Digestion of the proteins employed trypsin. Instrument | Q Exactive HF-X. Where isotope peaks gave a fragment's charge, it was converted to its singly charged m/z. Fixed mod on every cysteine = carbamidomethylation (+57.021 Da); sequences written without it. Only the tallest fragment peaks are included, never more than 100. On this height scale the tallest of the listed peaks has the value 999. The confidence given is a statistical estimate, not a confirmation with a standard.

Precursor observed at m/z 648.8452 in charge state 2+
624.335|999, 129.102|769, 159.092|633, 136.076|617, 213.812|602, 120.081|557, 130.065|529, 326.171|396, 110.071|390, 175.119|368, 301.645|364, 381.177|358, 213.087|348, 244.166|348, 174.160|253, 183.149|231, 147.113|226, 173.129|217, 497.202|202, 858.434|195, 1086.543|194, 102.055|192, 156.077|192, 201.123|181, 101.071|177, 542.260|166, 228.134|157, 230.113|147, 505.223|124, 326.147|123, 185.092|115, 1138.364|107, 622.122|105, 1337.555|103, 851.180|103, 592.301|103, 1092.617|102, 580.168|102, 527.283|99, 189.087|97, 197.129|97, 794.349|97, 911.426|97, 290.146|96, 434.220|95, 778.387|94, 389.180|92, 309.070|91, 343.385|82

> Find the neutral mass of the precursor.
Take the m/z, subtract 1.00728, multiply what remains by 2, and you get 1295.676 Da.

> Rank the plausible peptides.
LPDLSFPPGEPK (almost certain)

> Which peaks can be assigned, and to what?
{"y1": 147.11, "y2": 244.17, "y5": 527.28, "y6": 624.34, "y8": 858.43, "y10": 1086.54, "y11^2": 592.30, "b3": 326.17, "y1-H2O": 129.10, "a2": 183.15, "internal PPGE": 381.18, "imm. E": 102.06, "imm. F": 120.08}

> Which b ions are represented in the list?
b3.

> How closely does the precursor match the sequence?
Error in ppm: -0.2 (calculated m/z 648.8454).

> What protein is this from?
Extracellular matrix protein 1 (LOC108699341, A0A1L8FBY0), residues 230 to 241; number of other genes with the same peptide: 1.